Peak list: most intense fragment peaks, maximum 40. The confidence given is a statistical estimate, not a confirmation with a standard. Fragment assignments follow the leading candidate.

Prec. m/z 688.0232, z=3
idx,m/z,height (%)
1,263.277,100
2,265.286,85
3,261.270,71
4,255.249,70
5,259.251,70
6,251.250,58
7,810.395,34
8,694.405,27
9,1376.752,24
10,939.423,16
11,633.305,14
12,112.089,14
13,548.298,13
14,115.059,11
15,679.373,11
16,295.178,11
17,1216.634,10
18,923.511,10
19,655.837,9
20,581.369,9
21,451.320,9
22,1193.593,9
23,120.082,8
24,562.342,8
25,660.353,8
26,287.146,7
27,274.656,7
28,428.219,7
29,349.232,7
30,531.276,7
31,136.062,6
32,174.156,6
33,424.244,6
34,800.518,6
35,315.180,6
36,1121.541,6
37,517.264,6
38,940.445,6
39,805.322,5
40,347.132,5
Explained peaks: 451.32 (y1 +K(tmtpro)), 694.41 (y3 +NE), 923.51 (y5 +TQ), 548.30 (b2 +(tmtpro)-QD), 810.40 (b4 +FD), 531.28 (b2-NH3), 1121.54 (b7-H2O), 120.08 (imm(F))
Putative peptide: (tmtpro)-QDFDEVTTQNEK(tmtpro)
ID confidence: 0.99
Mods: a TMTpro tag on the N-terminus and a TMTpro tag on K12
Monoisotopic mass: 2061.0512 Da
Backbone bonds with an ion: 5 of 11
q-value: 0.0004
Protein: E3 ubiquitin protein ligase (Rnf20, G3HJY1)
Residues: 351-362
Observed mass: 2061.048 Da

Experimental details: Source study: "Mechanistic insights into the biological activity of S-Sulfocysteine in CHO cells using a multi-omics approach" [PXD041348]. Organism of origin: Cricetulus griseus. The sample: run type: fraction series; strain: CHO-K1 GS; material: cells; extract: tryptic peptides, high pH reversed-phase fraction; fraction: fraction 1. Digestion of the proteins employed trypsin. The instrument used was timsTOF Pro.